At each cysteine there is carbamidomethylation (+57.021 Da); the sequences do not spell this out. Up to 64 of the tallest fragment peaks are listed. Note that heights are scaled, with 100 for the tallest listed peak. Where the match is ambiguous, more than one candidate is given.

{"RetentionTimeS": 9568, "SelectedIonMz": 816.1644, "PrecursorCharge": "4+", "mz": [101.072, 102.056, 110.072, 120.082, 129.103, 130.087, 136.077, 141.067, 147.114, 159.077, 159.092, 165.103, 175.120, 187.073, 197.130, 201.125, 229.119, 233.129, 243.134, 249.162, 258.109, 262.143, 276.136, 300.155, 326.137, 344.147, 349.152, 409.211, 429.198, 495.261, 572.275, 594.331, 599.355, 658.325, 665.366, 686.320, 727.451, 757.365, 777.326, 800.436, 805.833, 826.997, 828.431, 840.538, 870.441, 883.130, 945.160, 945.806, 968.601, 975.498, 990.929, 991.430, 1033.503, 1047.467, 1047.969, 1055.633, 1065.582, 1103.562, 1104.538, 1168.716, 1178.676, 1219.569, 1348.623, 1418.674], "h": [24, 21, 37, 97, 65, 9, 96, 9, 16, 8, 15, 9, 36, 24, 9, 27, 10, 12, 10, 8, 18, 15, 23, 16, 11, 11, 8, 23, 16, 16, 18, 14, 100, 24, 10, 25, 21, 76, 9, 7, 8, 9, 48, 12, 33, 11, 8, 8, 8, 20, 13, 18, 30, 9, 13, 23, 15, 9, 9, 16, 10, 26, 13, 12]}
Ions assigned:
175.120 → y1 +R
599.355 → y5
727.451 → y6 +K
840.538 → y7 +L
968.601 → y8 +Q
1055.633 → y9 +S
1168.716 → y10 +L
883.130 → y22 3+
945.160 → y23 3+ +W
187.073 → b2 +AD
300.155 → b3 +I
429.198 → b4 +E
805.833 → b13 2+
990.929 → b16 2+ +LEQ
1047.467 → b17 2+ +I
159.077 → a2
101.072 → imm. Q
102.056 → imm. E
110.072 → imm. H
136.077 → imm. Y
159.092 → imm. W
991.430 → b16 2+ iso1
1047.969 → b17 2+ iso1
Rank 1: ADIEWYDHNDVDHLEQILSQLKPVLDR
Estimated confidence: 99%
Next best: none in contention
Precursor mass error: +5.6 ppm
Bonds covered: 13 of 26
Source protein: serine C-palmitoyltransferase (CAALFM_CR08640CA, Q5A325)
Precursor neutral mass: 3260.628 Da

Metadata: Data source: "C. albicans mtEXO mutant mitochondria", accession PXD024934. Sample: Candida albicans. Recorded for this sample: material: isolated mitochondria; extract: FASP trypsin digest. Proteins were cut into peptides with trypsin. Acquisition: HCD on LTQ Orbitrap Elite.